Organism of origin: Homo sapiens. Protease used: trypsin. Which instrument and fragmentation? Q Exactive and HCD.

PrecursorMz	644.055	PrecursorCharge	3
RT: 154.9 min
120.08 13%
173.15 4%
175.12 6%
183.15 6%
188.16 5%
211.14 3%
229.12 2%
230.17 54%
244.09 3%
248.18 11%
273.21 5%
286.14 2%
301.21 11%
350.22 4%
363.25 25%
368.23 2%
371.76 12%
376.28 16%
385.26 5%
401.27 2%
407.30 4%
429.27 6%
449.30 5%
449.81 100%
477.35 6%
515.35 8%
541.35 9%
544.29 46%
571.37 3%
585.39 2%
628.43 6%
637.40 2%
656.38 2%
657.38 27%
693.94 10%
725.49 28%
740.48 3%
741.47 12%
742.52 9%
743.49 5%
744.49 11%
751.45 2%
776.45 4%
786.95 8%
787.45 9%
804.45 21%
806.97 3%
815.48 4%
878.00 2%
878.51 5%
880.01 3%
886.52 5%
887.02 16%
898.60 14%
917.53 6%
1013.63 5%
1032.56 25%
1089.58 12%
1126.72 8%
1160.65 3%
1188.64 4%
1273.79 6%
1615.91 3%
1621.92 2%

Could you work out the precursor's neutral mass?
1929.143 Da; that is (m/z − 1.00728) times 3.

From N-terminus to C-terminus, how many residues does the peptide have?
The peptide has 13 residues.

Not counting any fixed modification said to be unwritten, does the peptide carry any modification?
Yes, modified as follows: a TMT 6/10/11-plex tag on the N-terminus and a TMT 6/10/11-plex tag on K13.

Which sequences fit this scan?
(+229.16)-AQDLFLDGVPLRK(+229.16) (confident, 99%)

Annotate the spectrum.
mz,ion
120.08,imm(F)
183.15,int. PL-CO
211.14,int. PL
229.12,int. DL
230.17,tag ion
244.09,int. QD
273.21,a1
286.14,int. LDG
301.21,b1
363.25,y4-NH3^2
371.76,y4^2
376.28,y1
401.27,a2
429.27,b2
449.81,y6^2
515.35,y2-NH3
544.29,b3
628.43,y3-NH3
637.40,y9^2
657.38,b4
693.94,y10^2
725.49,y4-NH3
742.52,y4
751.45,y11^2
776.45,a5
804.45,b5
806.97,y12-NH3^2
815.48,y12^2
898.60,y6
917.53,b6
1013.63,y7
1032.56,b7
1089.58,b8
1126.72,y8
1160.65,a9
1188.64,b9
1273.79,y9

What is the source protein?
E3 ubiquitin-protein ligase RNF213 (RNF213, Q63HN8), residues 2728 to 2740.

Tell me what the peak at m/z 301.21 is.
The peak at m/z 301.21 belongs to b1, i.e. the first residue (A), charge 1+.

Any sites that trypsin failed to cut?
1 missed: after R12.

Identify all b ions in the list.
b1, b2, b3, b4, b5, b6, b7, b8 and b9.